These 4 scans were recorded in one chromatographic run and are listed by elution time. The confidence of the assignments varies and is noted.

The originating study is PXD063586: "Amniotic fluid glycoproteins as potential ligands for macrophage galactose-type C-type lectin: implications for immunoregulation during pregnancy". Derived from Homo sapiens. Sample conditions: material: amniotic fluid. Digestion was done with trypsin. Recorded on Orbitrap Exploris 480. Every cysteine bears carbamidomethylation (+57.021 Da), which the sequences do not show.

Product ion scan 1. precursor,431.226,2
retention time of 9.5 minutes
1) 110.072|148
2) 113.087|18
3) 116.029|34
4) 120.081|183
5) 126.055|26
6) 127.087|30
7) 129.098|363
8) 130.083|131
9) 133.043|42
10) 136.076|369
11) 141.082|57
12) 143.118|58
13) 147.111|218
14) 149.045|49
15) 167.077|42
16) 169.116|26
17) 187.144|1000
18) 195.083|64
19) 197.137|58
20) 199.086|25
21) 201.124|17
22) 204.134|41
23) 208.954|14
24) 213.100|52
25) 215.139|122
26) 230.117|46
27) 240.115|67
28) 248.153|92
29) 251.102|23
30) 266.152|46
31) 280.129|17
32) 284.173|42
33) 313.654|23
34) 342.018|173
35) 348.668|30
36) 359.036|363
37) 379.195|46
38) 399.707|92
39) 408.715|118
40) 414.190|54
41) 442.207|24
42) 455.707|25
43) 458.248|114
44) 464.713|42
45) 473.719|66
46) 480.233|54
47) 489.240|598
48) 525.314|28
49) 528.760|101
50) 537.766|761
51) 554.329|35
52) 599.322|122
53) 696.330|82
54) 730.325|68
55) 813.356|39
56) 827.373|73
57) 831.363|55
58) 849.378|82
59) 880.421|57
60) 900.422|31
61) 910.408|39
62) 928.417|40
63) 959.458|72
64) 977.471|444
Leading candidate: unassigned

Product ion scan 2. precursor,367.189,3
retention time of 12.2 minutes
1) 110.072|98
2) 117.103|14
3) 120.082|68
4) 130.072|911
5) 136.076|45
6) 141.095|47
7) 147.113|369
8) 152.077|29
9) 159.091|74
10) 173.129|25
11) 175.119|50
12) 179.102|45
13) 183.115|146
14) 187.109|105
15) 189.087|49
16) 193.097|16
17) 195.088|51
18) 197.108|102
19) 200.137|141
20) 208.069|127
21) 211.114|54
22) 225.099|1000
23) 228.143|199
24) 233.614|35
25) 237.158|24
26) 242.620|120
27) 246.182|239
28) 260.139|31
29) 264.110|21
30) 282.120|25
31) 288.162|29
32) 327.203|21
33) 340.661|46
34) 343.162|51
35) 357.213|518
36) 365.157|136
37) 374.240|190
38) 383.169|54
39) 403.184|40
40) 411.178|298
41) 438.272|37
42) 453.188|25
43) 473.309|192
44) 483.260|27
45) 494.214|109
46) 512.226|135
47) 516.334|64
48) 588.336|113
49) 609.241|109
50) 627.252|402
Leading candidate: SHWTDVQVK
Probability correct: 99%
Modifications: none | Backbone bonds with an ion: 7 of 8 | Protein's organism: Homo sapiens
What each peak is: 110.072 [immonium H] | 147.113 [y1] | 159.091 [immonium W] | 225.099 [b2] | 237.158 [y4(2+)] | 246.182 [y2] | 327.203 [int(VQV)] | 343.162 [int(DVQ)] | 357.213 [y3-NH3] | 374.240 [y3] | 411.178 [b3] | 473.309 [y4] | 494.214 [b4-H2O] | 512.226 [b4] | 588.336 [y5] | 609.241 [b5-H2O] | 627.252 [b5]

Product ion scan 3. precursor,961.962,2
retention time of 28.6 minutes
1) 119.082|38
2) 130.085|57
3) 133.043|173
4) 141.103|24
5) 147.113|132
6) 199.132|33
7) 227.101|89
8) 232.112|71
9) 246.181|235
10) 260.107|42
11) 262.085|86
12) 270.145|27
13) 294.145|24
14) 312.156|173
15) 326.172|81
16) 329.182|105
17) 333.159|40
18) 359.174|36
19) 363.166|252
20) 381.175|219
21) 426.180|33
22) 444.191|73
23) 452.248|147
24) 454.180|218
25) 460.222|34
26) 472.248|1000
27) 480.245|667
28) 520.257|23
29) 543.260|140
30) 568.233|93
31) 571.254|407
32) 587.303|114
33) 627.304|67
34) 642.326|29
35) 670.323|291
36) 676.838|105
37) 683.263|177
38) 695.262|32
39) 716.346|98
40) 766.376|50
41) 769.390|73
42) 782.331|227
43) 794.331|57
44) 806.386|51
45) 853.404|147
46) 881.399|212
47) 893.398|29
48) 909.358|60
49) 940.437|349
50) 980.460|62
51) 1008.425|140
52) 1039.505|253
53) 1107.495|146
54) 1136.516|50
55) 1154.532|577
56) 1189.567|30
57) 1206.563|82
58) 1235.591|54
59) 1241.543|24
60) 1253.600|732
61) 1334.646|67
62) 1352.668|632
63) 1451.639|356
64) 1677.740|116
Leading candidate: none found

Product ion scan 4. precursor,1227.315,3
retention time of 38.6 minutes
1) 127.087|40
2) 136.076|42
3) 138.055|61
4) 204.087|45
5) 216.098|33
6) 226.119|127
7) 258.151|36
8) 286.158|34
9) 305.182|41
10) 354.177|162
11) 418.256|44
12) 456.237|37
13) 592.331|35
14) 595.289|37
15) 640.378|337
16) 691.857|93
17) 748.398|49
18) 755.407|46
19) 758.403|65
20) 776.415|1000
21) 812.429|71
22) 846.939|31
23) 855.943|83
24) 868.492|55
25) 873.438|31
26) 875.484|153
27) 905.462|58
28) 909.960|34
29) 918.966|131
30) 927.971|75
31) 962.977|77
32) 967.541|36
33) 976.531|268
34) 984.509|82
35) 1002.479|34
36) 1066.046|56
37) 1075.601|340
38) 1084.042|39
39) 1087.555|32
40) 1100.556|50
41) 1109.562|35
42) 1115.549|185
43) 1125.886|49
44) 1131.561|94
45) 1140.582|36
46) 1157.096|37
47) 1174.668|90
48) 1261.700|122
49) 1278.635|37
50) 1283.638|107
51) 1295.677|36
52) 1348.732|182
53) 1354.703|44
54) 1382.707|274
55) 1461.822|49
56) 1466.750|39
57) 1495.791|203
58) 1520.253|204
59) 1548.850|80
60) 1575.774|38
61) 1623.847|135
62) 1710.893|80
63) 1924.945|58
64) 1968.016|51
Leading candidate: unidentified